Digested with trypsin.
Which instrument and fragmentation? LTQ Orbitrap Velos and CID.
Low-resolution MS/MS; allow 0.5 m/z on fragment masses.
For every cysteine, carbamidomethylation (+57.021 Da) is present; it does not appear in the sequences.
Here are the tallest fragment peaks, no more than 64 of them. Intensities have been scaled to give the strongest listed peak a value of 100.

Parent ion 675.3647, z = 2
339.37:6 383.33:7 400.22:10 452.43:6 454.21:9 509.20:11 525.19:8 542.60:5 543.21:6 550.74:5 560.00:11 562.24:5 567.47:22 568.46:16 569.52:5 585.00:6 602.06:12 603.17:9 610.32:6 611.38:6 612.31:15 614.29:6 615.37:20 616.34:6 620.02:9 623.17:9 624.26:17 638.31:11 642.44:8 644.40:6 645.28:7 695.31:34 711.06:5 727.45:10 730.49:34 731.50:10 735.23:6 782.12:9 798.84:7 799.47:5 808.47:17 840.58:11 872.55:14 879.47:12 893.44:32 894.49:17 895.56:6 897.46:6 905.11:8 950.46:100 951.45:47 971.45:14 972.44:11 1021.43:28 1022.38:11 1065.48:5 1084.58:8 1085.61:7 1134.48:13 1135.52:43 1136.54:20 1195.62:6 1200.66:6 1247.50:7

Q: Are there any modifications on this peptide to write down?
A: Yes, it is modified: a heavy SILAC label on K12.

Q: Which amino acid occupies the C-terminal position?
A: Lysine, written K.

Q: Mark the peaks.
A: 452.43 y4 | 615.37 y5 | 730.49 y6 | 893.44 y7 | 950.46 y8 | 1021.43 y9 | 1135.52 y10 | 400.22 b4 | 735.23 b7 | 1195.62 b11 | 1065.48 b10-17 | 616.34 y5+i | 731.50 y6+i | 894.49 y7+i | 951.45 y8+i | 1022.38 y9+i | 1136.54 y10+i

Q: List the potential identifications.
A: LTNAGYDYLALK[Label:13C(6)15N(2)] (0.99)

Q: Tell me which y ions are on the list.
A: y4, y5, y6, y7, y8, y9 and y10.